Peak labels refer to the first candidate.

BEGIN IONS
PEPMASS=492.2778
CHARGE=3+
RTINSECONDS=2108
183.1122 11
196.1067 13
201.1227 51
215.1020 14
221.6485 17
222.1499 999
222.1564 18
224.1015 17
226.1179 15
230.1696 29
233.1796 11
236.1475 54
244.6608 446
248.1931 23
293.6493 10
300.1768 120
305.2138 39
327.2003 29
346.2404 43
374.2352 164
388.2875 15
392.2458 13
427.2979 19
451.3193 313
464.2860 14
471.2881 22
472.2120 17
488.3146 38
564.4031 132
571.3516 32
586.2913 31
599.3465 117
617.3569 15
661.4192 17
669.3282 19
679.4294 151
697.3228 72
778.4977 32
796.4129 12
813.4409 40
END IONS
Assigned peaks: y1 (451.3193) | y2 (564.4031) | y3 (679.4294) | y4 (778.4977) | b1 (472.2120) | b3 (697.3228) | y3-18 (661.4192) | b2-98 (471.2881) | b3-98 (599.3465) | b5-98 (813.4409) | a3 (669.3282) | cleaved tag (305.2138)
Likeliest peptide: [+304.2071]-S[+79.9663]PQVDIK[+304.2071] - 0.99
Modifications: a TMTpro tag on the N-terminus, phosphorylation on S1 and a TMTpro tag on K7; Molecular formula: C50[13C]14H110N11[15N]4O21P; Theoretical neutral mass: 1473.8089 Da; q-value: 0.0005; Protein match: Protein AHNAK2 (AHNAK2, Q8IVF2); Species: Homo sapiens; Order not shown by the fragments: P2-Q3

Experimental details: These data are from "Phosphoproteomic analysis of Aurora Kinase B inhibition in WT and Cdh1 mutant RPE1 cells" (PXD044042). Species: Homo sapiens. The sample: strain: RPE1; material: cells; tmt mix: wild type and Cdh1 mutant, barasertib and untreated. Protein cleavage by trypsin. Setup: Orbitrap Eclipse, HCD.